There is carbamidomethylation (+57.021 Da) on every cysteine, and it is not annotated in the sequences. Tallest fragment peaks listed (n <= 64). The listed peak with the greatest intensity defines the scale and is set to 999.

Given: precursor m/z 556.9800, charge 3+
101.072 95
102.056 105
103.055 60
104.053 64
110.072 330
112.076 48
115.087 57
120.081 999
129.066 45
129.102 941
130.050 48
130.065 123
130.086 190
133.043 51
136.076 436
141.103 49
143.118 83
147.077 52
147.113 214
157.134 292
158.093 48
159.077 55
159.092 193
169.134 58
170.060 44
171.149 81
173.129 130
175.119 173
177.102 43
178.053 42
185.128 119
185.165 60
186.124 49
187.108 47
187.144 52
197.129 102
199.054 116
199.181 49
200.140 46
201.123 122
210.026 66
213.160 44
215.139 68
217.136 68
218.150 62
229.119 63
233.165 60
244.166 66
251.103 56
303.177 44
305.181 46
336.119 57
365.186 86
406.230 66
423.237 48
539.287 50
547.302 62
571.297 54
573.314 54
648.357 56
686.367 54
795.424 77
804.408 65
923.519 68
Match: LAIDYGIKFLETSAK
Match confidence: 0.99
Also possible: nothing close
Error: +2.8 ppm | Share of listed intensity explained: 54% | Bond coverage: 9 of 14 | Taxon: Homo sapiens | Order taken from the database: L1-A2, D4-I7, L10-E11
Fragment matches:
- immonium E, 102.056
- immonium F, 120.081
- y1-H2O, 129.102
- y1-NH3, 130.086
- immonium Y, 136.076
- y1, 147.113
- a2, 157.134
- b2, 185.128
- y2-H2O, 200.140
- y2-NH3, 201.123
- y2, 218.150
- y3, 305.181
- internal DYG, 336.119
- y4, 406.230
- y6, 648.357
- y12^2, 686.367
- y7, 795.424
- y8, 923.519

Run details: The analysed material came from Homo sapiens. Sample details: material: peripheral blood mononuclear cells; treatment: untreated control; extract: nuclear proteins; method: Q Exactive LC-MS/MS. Protein cleavage by trypsin. These are HCD spectra.